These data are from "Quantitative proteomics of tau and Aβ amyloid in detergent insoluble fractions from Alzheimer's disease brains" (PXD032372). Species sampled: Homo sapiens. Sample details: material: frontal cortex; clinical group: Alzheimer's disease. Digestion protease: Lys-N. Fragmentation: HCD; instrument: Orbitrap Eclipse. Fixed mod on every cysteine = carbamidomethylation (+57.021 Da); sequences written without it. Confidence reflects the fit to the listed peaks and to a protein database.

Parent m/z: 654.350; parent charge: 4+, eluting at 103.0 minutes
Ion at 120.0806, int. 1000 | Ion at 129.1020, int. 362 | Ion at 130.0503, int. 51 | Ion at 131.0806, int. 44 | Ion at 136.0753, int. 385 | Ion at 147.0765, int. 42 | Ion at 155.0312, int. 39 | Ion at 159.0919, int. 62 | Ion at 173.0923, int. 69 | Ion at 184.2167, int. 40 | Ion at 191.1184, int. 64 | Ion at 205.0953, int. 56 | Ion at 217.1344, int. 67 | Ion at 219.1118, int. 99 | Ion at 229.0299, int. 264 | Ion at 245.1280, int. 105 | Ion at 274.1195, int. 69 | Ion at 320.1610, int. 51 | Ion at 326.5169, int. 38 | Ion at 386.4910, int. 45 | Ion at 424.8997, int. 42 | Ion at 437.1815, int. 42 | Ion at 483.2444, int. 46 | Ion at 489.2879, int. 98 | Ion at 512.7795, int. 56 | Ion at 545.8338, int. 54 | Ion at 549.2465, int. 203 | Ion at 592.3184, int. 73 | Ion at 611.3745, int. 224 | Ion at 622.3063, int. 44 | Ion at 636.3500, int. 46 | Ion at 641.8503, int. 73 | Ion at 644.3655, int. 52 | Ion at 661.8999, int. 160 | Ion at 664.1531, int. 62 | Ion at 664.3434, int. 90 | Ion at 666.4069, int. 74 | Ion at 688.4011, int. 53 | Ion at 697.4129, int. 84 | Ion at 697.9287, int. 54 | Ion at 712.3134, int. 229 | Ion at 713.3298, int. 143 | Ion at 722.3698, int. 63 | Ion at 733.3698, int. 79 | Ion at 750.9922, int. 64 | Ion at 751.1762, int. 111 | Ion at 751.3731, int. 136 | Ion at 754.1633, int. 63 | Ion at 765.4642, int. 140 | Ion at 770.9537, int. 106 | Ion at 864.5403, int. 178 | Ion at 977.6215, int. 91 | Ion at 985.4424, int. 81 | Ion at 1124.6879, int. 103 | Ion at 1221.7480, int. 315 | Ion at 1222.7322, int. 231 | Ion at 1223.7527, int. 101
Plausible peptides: {"KM[+15.9949]CLYFGSAFATPFLVVRHQLL": "strong, 90%"}
Modified residues: oxidation on M2; Elemental formula: C123H188N30O29S2; Monoisotopic mass: 2613.3600 Da; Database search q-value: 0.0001
Assignments:
666.4069	y5
765.4642	y6
864.5403	y7
977.6215	y8
1124.6879	y9
1221.7480	y10
611.3745	y10++
661.8999	y11++
697.4129	y12++
770.9537	y13++
549.2465	b4
712.3134	b5
688.4011	y12-H2O++
985.4424	b8-H2O
173.0923	internal AT
191.1184	internal AF-CO
205.0953	internal FG
217.1344	internal PF-CO
219.1118	internal AF
245.1280	internal PF
274.1195	internal CL
320.1610	internal FAT
437.1815	internal CLY
120.0806	imm(F)
136.0753	imm(Y)